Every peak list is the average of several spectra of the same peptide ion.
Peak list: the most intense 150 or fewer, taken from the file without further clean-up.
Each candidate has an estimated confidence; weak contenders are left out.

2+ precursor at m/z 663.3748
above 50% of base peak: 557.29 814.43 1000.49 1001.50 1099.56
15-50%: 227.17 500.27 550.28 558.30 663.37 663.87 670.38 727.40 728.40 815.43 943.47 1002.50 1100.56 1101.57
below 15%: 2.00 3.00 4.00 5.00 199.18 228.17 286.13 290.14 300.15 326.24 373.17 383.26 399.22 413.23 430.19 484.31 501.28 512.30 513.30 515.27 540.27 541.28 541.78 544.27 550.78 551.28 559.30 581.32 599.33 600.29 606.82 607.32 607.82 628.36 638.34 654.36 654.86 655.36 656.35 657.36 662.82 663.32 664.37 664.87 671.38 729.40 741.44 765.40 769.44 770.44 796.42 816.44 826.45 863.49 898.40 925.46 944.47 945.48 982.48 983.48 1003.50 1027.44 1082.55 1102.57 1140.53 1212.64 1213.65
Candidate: LLVGESGIGPIDR [almost certain, 99%]
Modifications: none
Chemical formula: C58H100N16O19
Calculated monoisotopic mass: 1324.7351 Da
Explained intensity: 90%
Cleavages seen: 10 of 12
Peak annotations: a2 199.18 | b2 227.17 | b2 isotope 228.17 | internal-VGE 286.13 | y2 290.14 | b3 326.24 | internal-VGES 373.17 | b4 383.26 | internal-LVGE 399.22 | a5 484.31 | y4 500.27 | y4 isotope 501.28 | b5 512.30 | b5 isotope 513.30 | y5-17 540.27 | y11-18^2 541.28 | y11-18^2 isotope 541.78 | y11^2 550.28 | y11^2 isotope 550.78 | y11^2 2nd isotope 551.28 | y5 557.29 | y5 isotope 558.30 | y5 2nd isotope 559.30 | b6-18 581.32 | b6 599.33 | y12^2 606.82 | a7 628.36 | b7-18 638.34 | precursor-18^2 654.36 | precursor-18^2 isotope 654.86 | precursor-18^2 2nd isotope 655.36 | b7 656.35 | b7 isotope 657.36 | precursor^2 663.37 | precursor^2 isotope 663.87 | precursor^2 2nd isotope 664.37 | precursor^2 3rd isotope 664.87 | y6 670.38 | y6 isotope 671.38 | y7 727.40 | y7 isotope 728.40 | y7 2nd isotope 729.40 | a8 741.44 | b8 769.44 | b8 isotope 770.44 | y8-18 796.42 | y8 814.43 | y8 isotope 815.43 | y8 2nd isotope 816.44 | b9 826.45 | y9-18 925.46 | y9 943.47 | y9 isotope 944.47 | y9 2nd isotope 945.48 | y10-18 982.48 | y10-18 isotope 983.48 | y10 1000.49 | y10 isotope 1001.50 | y10 2nd isotope 1002.50 | y10 3rd isotope 1003.50 | y11 1099.56 | y11 isotope 1100.56 | y11 2nd isotope 1101.57 | y11 3rd isotope 1102.57 | y12 1212.64 | y12 isotope 1213.65

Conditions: This sample is of Zea mays origin. Precursor fragmentation: CID.